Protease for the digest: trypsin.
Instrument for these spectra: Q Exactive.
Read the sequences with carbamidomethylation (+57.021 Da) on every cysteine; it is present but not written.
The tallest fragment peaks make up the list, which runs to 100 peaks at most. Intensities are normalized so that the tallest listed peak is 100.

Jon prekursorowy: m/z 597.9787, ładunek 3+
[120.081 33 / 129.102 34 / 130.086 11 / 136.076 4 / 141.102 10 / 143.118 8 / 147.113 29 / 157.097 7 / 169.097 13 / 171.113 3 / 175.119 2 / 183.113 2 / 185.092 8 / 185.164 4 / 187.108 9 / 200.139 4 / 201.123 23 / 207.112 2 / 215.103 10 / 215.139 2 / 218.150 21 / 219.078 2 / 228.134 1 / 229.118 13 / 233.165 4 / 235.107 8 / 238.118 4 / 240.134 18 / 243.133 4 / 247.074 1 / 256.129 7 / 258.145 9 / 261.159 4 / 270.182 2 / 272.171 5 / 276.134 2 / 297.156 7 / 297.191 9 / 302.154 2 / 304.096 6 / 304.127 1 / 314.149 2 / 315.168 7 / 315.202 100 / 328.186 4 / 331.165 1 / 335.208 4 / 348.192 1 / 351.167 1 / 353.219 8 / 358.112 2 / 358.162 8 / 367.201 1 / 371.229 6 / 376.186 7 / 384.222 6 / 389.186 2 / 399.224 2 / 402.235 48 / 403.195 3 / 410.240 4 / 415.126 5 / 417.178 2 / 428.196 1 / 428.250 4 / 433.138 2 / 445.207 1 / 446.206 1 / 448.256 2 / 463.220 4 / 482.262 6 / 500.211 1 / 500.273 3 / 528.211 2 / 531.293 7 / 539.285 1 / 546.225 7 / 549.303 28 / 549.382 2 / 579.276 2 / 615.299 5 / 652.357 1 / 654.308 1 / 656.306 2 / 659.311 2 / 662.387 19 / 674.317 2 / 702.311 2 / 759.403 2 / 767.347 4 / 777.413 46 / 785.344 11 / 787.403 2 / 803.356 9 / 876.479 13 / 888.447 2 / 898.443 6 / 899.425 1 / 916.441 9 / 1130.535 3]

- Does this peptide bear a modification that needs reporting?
  None to report.

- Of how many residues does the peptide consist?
  It contains 16 residues.

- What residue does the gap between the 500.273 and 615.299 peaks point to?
  For a gap of 115.026, the match is aspartate (D), with residue mass 115.027.

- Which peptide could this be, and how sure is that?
  EKLEDMGLVDLFSPAK
Confidence: secure

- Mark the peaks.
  [(147.113, "y1"), (218.150, "y2"), (315.202, "y3"), (402.235, "y4"), (549.303, "y5"), (662.387, "y6"), (777.413, "y7"), (876.479, "y8"), (258.145, "b2"), (371.229, "b3"), (500.273, "b4"), (615.299, "b5"), (803.356, "b7"), (916.441, "b8"), (1130.535, "b10"), (129.102, "y1-H2O"), (130.086, "y1-NH3"), (200.139, "y2-H2O"), (201.123, "y2-NH3"), (297.191, "y3-H2O"), (384.222, "y4-H2O"), (531.293, "y5-H2O"), (759.403, "y7-H2O"), (240.134, "b2-H2O"), (353.219, "b3-H2O"), (482.262, "b4-H2O"), (785.344, "b7-H2O"), (899.425, "b8-NH3"), (888.447, "a8"), (141.102, "internal PA-CO"), (143.118, "internal GL-CO"), (157.097, "internal SP-CO"), (169.097, "internal PA"), (171.113, "internal GL"), (185.092, "internal SP"), (187.108, "internal VD-CO"), (207.112, "internal FS-CO"), (215.103, "internal VD"), (215.139, "internal LE-CO"), (219.078, "internal DM-CO"), (229.118, "internal DL"), (233.165, "internal LF-CO"), (235.107, "internal FS"), (238.118, "internal SPA-H2O"), (243.133, "internal LE"), (247.074, "internal DM"), (256.129, "internal SPA"), (261.159, "internal LF"), (270.182, "internal GLV"), (302.154, "internal MGL"), (304.096, "internal DMG"), (328.186, "internal LVD"), (348.192, "internal LFS"), (358.162, "internal LED"), (376.186, "internal DLF"), (403.195, "internal FSPA"), (417.178, "internal DMGL"), (433.138, "internal EDMG"), (463.220, "internal DLFS"), (120.081, "immonium F")]

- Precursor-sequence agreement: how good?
  Calculated m/z: 597.9781; error: +1.0 ppm.